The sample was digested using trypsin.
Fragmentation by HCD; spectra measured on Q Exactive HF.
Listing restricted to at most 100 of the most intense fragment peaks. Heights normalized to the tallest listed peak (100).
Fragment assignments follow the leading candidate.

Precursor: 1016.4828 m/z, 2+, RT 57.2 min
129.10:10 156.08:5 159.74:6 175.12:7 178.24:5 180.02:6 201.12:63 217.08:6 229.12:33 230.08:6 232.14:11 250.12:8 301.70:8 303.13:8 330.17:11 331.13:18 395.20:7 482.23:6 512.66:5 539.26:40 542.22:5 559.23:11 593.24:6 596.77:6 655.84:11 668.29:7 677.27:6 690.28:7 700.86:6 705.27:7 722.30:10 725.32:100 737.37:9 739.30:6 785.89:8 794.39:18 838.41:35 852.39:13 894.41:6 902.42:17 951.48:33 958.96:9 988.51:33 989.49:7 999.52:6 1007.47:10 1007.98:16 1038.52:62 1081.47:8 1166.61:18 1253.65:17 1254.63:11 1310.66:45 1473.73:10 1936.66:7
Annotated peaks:
725.32,y7+
201.12,a2+
1038.52,y10+
1310.66,y13+
539.26,y5+
838.41,y8+
951.48,y9+
229.12,b2+
331.13,internal TDN
1166.61,y11+
794.39,y15++
1253.65,y12+
902.42,y17++
1007.98,parent-NH3++
232.14,y2+
559.23,b5+
330.17,b3+
655.84,y13++
1473.73,y14+
1007.47,parent-H2O++
722.30,b6+
737.37,y14++
958.96,y18++
1081.47,b10+
705.27,b6-NH3+
175.12,y1+
668.29,y6+
395.20,y3+
217.08,internal TD
482.23,y4+
230.08,internal DN
542.22,b5-NH3+
Peptide candidates:
* DITDNYGSKSLIGEGSYGR (99%)
Formula: C86H134N24O33 | Calculated mass: 2030.9545 Da | Error: -1.7 ppm | Explained intensity: 78% | Residues the ladder does not order: none